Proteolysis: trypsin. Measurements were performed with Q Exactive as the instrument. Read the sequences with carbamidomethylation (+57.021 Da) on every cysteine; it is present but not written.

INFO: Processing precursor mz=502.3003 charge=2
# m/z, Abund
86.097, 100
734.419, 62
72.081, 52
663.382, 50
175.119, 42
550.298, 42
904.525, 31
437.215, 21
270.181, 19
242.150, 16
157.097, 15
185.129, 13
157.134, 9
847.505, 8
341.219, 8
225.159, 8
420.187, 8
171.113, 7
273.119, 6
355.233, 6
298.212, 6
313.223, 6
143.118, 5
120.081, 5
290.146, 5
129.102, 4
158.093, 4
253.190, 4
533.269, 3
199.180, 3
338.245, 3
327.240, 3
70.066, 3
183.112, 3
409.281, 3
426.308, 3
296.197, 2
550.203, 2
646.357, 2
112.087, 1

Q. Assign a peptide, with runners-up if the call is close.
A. VGLALLFDR
Probability correct: 99%

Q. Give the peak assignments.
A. 86.097 [imm L/I], 734.419 [y6], 72.081 [imm V], 663.382 [y5], 175.119 [y1], 550.298 [y4], 904.525 [y8], 437.215 [y3], 270.181 [b3], 242.150 [internal-GLA], 157.097 [b2], 185.129 [internal-LA], 157.134 [internal-LA-CO], 847.505 [y7], 341.219 [b4], 420.187 [y3-NH3], 171.113 [internal-GL], 273.119 [y2-NH3], 355.233 [internal-GLAL], 298.212 [internal-LAL], 313.223 [a4], 143.118 [internal-GL-CO], 120.081 [imm F], 290.146 [y2], 129.102 [a2], 158.093 [y1-NH3], 533.269 [y4-NH3], 646.357 [y5-NH3], 112.087 [imm R-NH3]

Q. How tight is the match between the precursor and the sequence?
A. Error -0.2 ppm vs. calculated m/z 502.3004.

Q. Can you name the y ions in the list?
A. y1, y2, y3, y4, y5, y6, y7 and y8.